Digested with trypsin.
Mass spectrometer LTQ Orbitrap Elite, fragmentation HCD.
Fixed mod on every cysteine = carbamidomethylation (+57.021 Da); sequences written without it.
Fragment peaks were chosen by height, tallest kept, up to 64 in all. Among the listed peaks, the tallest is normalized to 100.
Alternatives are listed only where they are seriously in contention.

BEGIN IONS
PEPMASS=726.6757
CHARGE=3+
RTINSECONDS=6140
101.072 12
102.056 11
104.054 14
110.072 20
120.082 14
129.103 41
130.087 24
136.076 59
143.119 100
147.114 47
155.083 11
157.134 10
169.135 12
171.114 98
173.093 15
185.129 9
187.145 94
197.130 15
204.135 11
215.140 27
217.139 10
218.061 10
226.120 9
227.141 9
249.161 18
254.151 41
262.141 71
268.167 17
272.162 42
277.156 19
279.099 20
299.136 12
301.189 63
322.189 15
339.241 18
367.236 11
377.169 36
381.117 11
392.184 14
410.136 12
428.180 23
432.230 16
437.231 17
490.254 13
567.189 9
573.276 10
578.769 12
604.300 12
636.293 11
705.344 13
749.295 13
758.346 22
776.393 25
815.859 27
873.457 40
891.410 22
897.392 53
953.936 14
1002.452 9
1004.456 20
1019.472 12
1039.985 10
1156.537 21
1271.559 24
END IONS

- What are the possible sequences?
  1. VATLYDMIDHQDATNLDDK	99%

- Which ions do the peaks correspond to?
  143.119 (a2) | 171.114 (b2) | 187.145 (int. TL-CO) | 262.141 (y2) | 136.076 (Imm-Y) | 897.392 (y15++) | 147.114 (y1) | 272.162 (b3) | 129.103 (y1-H2O) | 254.151 (b3-H2O) | 377.169 (y3) | 815.859 (y14++) | 215.140 (int. TL) | 130.087 (y1-NH3) | 1271.559 (y11) | 891.410 (y8) | 758.346 (y13++) | 1156.537 (y10) | 1004.456 (y17++) | 279.099 (int. YD) | 110.072 (Imm-H) | 277.156 (int. LY) | 249.161 (int. LY-CO) | 197.130 (int. TL-H2O) | 173.093 (int. AT) | 392.184 (int. LYD) | 953.936 (y16++) | 104.054 (Imm-M) | 490.254 (y4) | 705.344 (y6) | 1019.472 (y9) | 604.300 (y5) | 578.769 (y10++) | 101.072 (Imm-Q) | 367.236 (b4-H2O) | 155.083 (int. AT-H2O) | 636.293 (y16+++) | 1039.985 (y18++) | 1002.452 (y9-NH3)